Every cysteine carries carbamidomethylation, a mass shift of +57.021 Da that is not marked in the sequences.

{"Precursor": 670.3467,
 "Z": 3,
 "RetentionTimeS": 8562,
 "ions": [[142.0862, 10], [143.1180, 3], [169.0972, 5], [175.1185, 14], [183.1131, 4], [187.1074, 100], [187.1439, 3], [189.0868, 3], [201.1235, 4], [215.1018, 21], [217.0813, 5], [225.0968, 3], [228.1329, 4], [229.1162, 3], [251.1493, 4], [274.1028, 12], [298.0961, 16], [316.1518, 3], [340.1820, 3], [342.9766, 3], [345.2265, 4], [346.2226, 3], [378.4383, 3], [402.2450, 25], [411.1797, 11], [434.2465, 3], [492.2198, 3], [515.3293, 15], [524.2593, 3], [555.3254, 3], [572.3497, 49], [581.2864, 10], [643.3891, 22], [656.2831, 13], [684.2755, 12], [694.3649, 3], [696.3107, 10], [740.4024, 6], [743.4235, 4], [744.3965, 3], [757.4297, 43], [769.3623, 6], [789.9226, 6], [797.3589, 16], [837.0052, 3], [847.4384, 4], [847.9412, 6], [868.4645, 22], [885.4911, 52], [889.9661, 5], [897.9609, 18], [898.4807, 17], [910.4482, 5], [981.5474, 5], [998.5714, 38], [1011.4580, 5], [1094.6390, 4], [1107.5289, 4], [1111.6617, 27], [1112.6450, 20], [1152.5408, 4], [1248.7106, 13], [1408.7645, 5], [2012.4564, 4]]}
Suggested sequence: DVTDGLCHLIQNAGLGGLR 99%
Modified residues: only the fixed ones
Formula: C84H141N27O28S
Monoisotopic mass: 2008.0160 Da
Precursor error: +1.1 ppm
Matched intensity: 75%
Cleavages seen: 15 of 18
Taxon: Mytilus edulis
Observed mass: 2008.018 Da
Residues the ladder does not order: D1-V2, G5-L6, G17-L18
Peak labels:
m/z 175.1185: y1
m/z 183.1131: internal VT-H2O
m/z 187.1074: a2
m/z 189.0868: internal TD-CO
m/z 201.1235: internal VT
m/z 215.1018: b2
m/z 217.0813: internal TD
m/z 228.1329: internal GLG
m/z 251.1493: internal HL
m/z 274.1028: internal TDG
m/z 298.0961: internal CH
m/z 316.1518: b3
m/z 345.2265: y3
m/z 402.2450: y4
m/z 411.1797: internal LCH
m/z 515.3293: y5
m/z 555.3254: y6-NH3
m/z 572.3497: y6
m/z 643.3891: y7
m/z 740.4024: y8-NH3
m/z 757.4297: y8
m/z 789.9226: y15^2+
m/z 847.4384: y16^2+
m/z 847.9412: y16^2+ M+1
m/z 868.4645: y9-NH3
m/z 885.4911: y9
m/z 897.9609: y17^2+
m/z 981.5474: y10-NH3
m/z 998.5714: y10
m/z 1011.4580: b9
m/z 1094.6390: y11-NH3
m/z 1111.6617: y11
m/z 1248.7106: y12
m/z 1408.7645: y13

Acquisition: The sample material stems from Mytilus edulis. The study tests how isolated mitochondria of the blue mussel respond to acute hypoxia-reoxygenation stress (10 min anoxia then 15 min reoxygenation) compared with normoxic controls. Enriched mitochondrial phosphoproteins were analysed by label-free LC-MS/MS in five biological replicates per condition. Sample conditions: material: digestive gland mitochondria; extract: phosphoprotein enrichment; treatment: hypoxia-reoxygenation (10 min anoxia, 15 min reoxygenation). Proteins were proteolysed with trypsin. Spectra from Q Exactive.